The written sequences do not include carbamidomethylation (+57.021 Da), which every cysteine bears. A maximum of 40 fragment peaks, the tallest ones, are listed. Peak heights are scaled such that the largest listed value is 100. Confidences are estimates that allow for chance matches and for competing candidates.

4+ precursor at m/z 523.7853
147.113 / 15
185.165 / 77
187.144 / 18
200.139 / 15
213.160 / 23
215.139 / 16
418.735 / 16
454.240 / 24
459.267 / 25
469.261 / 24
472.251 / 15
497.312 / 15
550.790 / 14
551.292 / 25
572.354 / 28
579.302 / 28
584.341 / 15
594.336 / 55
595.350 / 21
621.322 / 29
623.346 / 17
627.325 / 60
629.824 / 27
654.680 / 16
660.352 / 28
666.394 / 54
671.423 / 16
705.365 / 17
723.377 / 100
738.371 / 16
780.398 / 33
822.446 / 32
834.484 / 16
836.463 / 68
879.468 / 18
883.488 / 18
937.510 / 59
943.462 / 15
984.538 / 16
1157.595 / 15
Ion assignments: [(147.113, "y1"), (185.165, "a2"), (187.144, "internal TL-CO"), (213.160, "b2"), (215.139, "internal TL"), (418.735, "y7^2+"), (454.240, "internal ARPE"), (459.267, "b9-H2O^2+"), (469.261, "y8^2+"), (550.790, "y9^2+"), (579.302, "y10^2+"), (594.336, "y5"), (627.325, "y17^3+"), (629.824, "y11^2+"), (660.352, "y18^3+"), (666.394, "b6"), (705.365, "y6-H2O"), (723.377, "y6"), (834.484, "b8"), (836.463, "y7"), (937.510, "y8"), (1157.595, "y10")]
Possible sequences:
1. LVARPEPATGYTLEFRSGK (99%)
Molecular formula: C94H150N26O28
Theoretical neutral mass: 2091.1113 Da
Mass error: +0.4 ppm
Share of listed intensity explained: 68%
Bond coverage: 11 of 18
From protein: Fascin (FSCN1, Q16658)
Position in protein: 202-220
Taxon: Homo sapiens
Neutral mass: 2091.112 Da
Order taken from the database: A3-E6, P7-A8, F15-G18

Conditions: The analysed material came from Homo sapiens. Recorded for this sample: strain: NB4; material: cells; medium: RPMI-1640; method: label-free nanoLC-MS/MS, Q Exactive, Top10 HCD. Protein cleavage by trypsin. Fragmentation = HCD.